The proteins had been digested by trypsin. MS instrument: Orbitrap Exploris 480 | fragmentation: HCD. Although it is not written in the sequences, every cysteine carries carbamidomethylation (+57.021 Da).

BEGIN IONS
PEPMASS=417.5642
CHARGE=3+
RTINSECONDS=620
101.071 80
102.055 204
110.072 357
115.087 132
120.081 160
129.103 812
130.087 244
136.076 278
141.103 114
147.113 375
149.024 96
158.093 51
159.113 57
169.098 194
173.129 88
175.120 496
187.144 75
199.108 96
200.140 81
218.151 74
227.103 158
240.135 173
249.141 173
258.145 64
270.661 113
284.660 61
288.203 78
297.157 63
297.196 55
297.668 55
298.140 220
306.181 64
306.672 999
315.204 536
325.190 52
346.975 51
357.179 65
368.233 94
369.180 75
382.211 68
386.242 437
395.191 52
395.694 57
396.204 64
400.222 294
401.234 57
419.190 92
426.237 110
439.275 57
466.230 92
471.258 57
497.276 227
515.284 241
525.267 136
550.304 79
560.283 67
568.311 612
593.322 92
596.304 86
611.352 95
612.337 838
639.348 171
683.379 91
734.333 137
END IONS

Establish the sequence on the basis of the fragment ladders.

Precursor: m/z 417.5642; charge: 3+; neutral mass: 1249.671 Da.

Reading from the C-terminal end, the y series starts at water plus a proton (19.018):
y1 147.113: +128.095 = K
y2 218.151: +71.038 = A
y3 315.204: +97.053 = P
y4 386.242: +71.038 = A
y5 515.284: +129.042 = possibly E
y6 612.337: +97.053 = P
y7 683.379: +71.042 = A
From the last y ion to the intact peptide (MH+): 567.30 = a gap of unknown composition

Stepping through the b ions from the N-terminus, beginning from a proton (1.007):
b2 200.140: +199.133 = a gap consistent with A + K
b4 400.222: +200.082 = a gap consistent with A + E
b5 497.276: +97.054 = P
b6 568.311: +71.035 = A
b7 639.348: +71.037 = A

Reading, N- to C-terminus: [gap 199.133][gap 200.082]PAAP[gap 129.042]APAK (unresolved stretches are given as masses).

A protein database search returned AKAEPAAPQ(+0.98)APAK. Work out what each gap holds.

199.133 Da is AK, whose residues add up to 199.132.
200.082 Da is AE, whose residues add up to 200.080.
129.042 Da is Q(+0.98), whose residues add up to 129.043.
The peptide's calculated mass is 1249.667 Da.

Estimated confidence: very high
Assigned peaks:
102.055,imm. E
129.103,y1-H2O
130.087,y1-NH3
141.103,internal PA-CO
147.113,y1
169.098,internal PA
199.108,internal EP-CO
200.140,b2
218.151,y2
227.103,internal EP
240.135,b5-H2O(2+)
249.141,b5(2+)
258.145,y5(2+)
284.660,b6(2+)
297.196,y3-H2O
298.140,internal AEP
306.672,y6(2+)
315.204,y3
368.233,y4-H2O
369.180,internal AEPA
382.211,b4-H2O
386.242,y4
400.222,b4
426.237,y9(2+)
466.230,internal PAAPQ(+0.98)
497.276,b5
515.284,y5
550.304,b6-H2O
568.311,b6
611.352,a7
612.337,y6
639.348,b7
683.379,y7